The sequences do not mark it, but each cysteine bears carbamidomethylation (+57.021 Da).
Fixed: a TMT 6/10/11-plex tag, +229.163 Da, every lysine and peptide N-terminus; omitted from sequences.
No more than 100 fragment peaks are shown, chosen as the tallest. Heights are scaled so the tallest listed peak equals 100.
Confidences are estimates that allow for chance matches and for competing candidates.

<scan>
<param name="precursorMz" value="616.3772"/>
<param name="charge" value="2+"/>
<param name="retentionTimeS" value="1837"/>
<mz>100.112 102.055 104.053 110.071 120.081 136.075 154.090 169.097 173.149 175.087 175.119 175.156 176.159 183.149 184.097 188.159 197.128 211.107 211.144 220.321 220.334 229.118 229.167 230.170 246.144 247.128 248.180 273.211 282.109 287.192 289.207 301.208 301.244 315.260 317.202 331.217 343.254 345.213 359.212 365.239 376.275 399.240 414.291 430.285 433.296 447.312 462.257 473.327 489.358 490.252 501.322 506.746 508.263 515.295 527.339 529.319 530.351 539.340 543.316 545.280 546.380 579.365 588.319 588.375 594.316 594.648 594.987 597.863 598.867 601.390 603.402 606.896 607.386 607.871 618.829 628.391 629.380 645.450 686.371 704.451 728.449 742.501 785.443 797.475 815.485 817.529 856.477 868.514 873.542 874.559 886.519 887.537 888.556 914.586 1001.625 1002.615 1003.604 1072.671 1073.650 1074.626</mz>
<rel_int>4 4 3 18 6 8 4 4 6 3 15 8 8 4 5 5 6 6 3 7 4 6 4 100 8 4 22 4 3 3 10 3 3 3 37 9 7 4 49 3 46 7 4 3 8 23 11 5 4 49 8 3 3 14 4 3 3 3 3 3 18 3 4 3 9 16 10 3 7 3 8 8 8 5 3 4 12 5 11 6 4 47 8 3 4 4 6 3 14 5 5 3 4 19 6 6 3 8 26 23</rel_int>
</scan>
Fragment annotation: imm. E 102.055, imm. M 104.053, cleaved tag 230.170, a1 331.217, b1 359.212, y1 376.275, y2-NH3 430.285, y2 447.312, a2 462.257, b2 490.252, y3 546.380, y4 645.450, b4 686.371, y5 742.501, b5 785.443, b6 856.477, y6 873.542
Top hit: EMPVVAK
Estimated probability: 0.99
Mods: only the fixed ones | Molecular formula: C50[13C]8H100N10[15N]2O14S | Calculated mass: 1230.7412 Da | Intensity explained: 42% | Cleavages seen: 6 of 6 | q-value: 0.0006 | Organism: Oceanidesulfovibrio marinus | Neutral mass: 1230.740 Da | Termini: one end was not made by the enzyme

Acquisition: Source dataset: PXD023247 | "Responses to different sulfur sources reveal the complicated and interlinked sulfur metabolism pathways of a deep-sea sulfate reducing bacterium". Taxon: Oceanidesulfovibrio marinus. Recorded for this sample: run type: fraction series; strain: CS1; material: cells. Digestion enzyme: trypsin. Instrument used: Q Exactive Plus. Fragmentation used: HCD.